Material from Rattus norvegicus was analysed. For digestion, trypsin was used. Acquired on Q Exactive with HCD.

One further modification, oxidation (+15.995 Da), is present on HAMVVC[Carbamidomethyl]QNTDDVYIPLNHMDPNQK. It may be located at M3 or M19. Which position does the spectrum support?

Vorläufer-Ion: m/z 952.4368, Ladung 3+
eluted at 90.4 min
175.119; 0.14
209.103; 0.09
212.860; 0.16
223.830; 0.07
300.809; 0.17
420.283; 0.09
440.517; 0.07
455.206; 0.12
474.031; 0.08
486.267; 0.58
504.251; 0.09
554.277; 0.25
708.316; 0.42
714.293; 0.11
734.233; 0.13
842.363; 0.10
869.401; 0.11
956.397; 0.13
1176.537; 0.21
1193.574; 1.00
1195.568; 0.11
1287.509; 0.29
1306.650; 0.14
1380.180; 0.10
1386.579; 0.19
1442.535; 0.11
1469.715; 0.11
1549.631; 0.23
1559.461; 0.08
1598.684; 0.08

The residue carrying it is M3: HAM[Oxidation]VVC[Carbamidomethyl]QNTDDVYIPLNHMDPNQK. Fits M3, not M19: b5 at 554.277, y10 at 1193.574 and b11 at 1287.509.

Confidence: firm, 99%
Peaks accounted for: 1193.57 -> y10, 486.27 -> y4, 708.32 -> internal PLNHMD, 1287.51 -> b11, 554.28 -> b5, 1549.63 -> b13, 1176.54 -> y10-NH3, 1386.58 -> b12, 1306.65 -> y11, 956.40 -> b8, 455.21 -> b4, 1469.72 -> y12, 869.40 -> y7, 714.29 -> b6, 842.36 -> b7, 209.10 -> b2